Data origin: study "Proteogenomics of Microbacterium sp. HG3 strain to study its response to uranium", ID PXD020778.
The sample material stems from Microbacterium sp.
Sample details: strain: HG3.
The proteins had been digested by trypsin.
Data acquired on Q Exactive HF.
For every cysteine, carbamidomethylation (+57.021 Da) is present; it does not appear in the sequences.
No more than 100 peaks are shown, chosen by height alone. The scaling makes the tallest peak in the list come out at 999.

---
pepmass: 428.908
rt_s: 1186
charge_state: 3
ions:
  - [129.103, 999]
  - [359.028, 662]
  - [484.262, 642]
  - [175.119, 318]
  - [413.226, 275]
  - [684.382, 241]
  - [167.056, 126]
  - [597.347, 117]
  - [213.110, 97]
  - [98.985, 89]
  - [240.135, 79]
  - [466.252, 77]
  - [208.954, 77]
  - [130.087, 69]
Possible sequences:
#1 VKEMLSIATHR - 0.98
Mods: none; Formula: C55H97N17O16S; Theoretical neutral mass: 1283.7020 Da; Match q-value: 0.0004; Precursor neutral mass: 1283.702 Da
Explained peaks:
y1	175.12
y3	413.23
y4	484.26
y5	597.35
y6	684.38
y4-18	466.25